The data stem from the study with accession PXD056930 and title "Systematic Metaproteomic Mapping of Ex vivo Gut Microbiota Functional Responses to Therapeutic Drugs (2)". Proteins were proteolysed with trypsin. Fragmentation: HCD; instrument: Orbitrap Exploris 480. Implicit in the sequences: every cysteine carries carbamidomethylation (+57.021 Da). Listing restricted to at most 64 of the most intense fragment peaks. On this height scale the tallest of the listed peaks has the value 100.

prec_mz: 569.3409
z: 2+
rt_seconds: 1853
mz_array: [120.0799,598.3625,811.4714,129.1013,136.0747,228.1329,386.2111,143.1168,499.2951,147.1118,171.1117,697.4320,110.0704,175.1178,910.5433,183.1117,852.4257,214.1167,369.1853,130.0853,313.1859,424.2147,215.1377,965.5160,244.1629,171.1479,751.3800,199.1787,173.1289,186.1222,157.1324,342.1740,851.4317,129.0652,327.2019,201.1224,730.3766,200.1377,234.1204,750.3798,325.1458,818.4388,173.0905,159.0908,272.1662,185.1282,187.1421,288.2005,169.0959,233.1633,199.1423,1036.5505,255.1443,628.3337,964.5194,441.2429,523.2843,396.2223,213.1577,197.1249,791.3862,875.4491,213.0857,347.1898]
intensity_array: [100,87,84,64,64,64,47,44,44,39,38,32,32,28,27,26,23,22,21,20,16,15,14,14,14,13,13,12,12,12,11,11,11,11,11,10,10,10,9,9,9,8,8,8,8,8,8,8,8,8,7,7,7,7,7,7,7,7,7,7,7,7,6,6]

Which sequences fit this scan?
GAVVNVVLPGGR
Conf.: 99%
Competing matches: none

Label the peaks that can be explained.
598.36 is y6 | 811.47 is y8 | 228.13 is b3 | 386.21 is y4 | 499.30 is y5 | 697.43 is y7 | 175.12 is y1 | 910.54 is y9 | 369.19 is y4-NH3 | 313.19 is int(VVN) | 424.21 is b5-NH3 | 129.07 is b2 | 327.20 is b4 | 200.14 is a3 | 441.24 is b5 | 523.28 is b6-NH3

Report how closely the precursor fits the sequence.
The calculated m/z comes out at 569.3406, for an error of +0.6 ppm.

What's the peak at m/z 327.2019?
The identity of the m/z 327.2019 peak is b4: the first 4 residues (GAVV), charge 1+.

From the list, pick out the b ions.
b2, b3, b4 and b5.